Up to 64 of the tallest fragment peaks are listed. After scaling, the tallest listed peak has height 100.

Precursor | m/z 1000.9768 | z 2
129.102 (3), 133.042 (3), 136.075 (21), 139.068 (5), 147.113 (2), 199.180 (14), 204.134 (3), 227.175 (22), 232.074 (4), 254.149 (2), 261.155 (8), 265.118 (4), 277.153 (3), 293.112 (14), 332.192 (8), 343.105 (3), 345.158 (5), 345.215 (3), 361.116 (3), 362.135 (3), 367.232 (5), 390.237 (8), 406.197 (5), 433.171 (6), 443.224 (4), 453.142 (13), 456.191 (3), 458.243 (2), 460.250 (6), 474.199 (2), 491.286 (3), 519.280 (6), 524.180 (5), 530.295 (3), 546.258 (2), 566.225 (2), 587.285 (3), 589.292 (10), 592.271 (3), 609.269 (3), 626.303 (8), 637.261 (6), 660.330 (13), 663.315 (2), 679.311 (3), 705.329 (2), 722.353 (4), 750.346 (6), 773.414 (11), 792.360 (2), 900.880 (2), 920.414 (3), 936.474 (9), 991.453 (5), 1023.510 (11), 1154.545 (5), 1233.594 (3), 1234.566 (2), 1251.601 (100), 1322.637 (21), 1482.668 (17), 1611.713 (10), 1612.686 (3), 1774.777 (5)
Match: LLYEC[Carbamidomethyl]APMSYLAEQAGGK
Confidence in the match: 99%
Modifications: carbamidomethylation on C5
Chemical formula: C88H137N21O28S2
Calculated mass: 1999.9383 Da
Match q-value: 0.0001
Protein match: fructose-bisphosphatase (AXG93_2015s1180, A0A176W444)
Annotated peaks:
y1	147.113
y2	204.134
y3	261.155
y4	332.192
y5	460.250
y6	589.292
y7	660.330
y8	773.414
y9	936.474
y10	1023.510
y11	1154.545
y12	1251.601
y12++	626.303
y13	1322.637
y14	1482.668
y15	1611.713
y16	1774.777
b2	227.175
b3	390.237
b4	519.280
b5	679.311
b6	750.346
y1-H2O	129.102
y5-NH3	443.224
y12-H2O	1233.594
y12-NH3	1234.566
a2	199.180
a4	491.286
a6	722.353
int C[Carbamidomethyl]A	232.074
int YE-CO	265.118
int LY	277.153
int YE	293.112
int EC[Carbamidomethyl]A-H2O	343.105
int EC[Carbamidomethyl]A	361.116
int LYE	406.197
int YEC[Carbamidomethyl]	453.142
int YEC[Carbamidomethyl]A	524.180
int LYEC[Carbamidomethyl]	566.225
int PMSYLA	663.315
imm(C(cam))	133.042
imm(Y)	136.075

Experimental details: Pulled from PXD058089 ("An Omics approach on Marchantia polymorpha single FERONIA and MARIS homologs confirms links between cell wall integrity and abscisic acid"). Material from Marchantia polymorpha was analysed. Sample details: run type: fraction series; material: thallus with rhizoids; pooled conditions: Tak-1, Tak-2, Mpfer-1, Mpmri-1; extract: strong cation exchange fractionation; fraction: SCX fraction 6. The peptides result from digestion with trypsin. The fragmentation method was HCD, and the measurements were made on Q Exactive Plus.